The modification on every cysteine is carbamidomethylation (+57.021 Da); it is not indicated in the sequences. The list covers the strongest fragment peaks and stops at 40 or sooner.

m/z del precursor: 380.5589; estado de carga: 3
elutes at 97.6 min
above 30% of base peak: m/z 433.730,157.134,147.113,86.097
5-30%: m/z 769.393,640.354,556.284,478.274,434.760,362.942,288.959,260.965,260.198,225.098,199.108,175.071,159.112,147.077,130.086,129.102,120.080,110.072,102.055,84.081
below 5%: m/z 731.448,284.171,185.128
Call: ALSHQLMVIK
P(correct): 0.99
Molecular formula: C51H90N14O13S; Intensity explained: 63%; Bond coverage: 5 of 9; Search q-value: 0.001; Organism: Pseudomonas putida
Fragment annotation: 147.113 (y(1)), 260.198 (y(2)), 731.448 (y(6)), 434.760 (y(7)²⁺), 478.274 (y(8)²⁺), 185.128 (b(2)), 129.102 (y(1)-H2O), 130.086 (y(1)-NH3), 157.134 (a(2)), 225.098 (internal-SH), 84.081 (imm(K-NH3)), 86.097 (imm(L/I)), 110.072 (imm(H))

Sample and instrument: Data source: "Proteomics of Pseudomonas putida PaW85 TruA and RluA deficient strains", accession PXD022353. Species: Pseudomonas putida KT2440. Conditions of this sample: strain: PaW85 (KT2440 isogenic); material: whole cells; genotype: wild type; medium: M9 glucose + casamino acids; time: mid-log phase. Digestion enzyme: trypsin. The instrument was LTQ Orbitrap XL.